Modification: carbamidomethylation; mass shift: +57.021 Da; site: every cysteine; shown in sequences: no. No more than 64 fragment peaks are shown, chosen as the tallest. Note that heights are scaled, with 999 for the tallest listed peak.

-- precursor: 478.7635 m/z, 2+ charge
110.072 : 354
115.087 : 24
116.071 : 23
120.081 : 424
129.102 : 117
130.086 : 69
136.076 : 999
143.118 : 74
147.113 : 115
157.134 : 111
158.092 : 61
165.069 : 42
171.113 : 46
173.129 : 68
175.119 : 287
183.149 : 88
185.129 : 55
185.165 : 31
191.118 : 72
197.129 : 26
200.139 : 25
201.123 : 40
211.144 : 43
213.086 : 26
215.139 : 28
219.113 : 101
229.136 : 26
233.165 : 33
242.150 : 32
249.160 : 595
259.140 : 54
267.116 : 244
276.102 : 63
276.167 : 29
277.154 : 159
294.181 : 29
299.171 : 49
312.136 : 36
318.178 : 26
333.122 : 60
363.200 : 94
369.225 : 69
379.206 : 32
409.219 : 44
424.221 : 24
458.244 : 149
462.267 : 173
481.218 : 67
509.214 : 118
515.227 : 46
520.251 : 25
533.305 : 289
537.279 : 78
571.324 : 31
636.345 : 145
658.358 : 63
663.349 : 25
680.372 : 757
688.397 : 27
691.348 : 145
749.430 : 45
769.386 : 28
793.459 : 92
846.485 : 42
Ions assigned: [(120.081, "imm(F)"), (136.076, "imm(Y)"), (143.118, "int AV-CO"), (158.092, "y1-NH3"), (171.113, "int AV"), (175.119, "y1"), (191.118, "int FA-CO"), (219.113, "int FA"), (249.160, "a2"), (276.167, "y2"), (277.154, "b2"), (318.178, "int FAV"), (363.200, "y3"), (424.221, "b3"), (462.267, "y4"), (533.305, "y5"), (663.349, "b6-H2O"), (680.372, "y6"), (793.459, "y7")]
Best candidate: YLFAVSTR, 0.99
Explained intensity: 59%
Neutral mass: 955.512 Da
Order not shown by the fragments: none

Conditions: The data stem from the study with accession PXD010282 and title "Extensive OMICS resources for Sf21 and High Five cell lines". Species in the dataset: Spodoptera frugiperda and Trichoplusia ni. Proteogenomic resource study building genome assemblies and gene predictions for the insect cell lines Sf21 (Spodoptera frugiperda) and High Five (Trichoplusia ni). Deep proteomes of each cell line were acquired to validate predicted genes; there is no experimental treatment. Recorded for this sample: strain: Sf21; material: cells; extract: tryptic peptides, high pH reversed-phase prefractionated; method: MaxQuant Andromeda peak list, HCD FTMS. The peptides result from digestion with trypsin. Peaks come from MaxQuant's processed lists, in which most multiply charged fragments are given as 1+.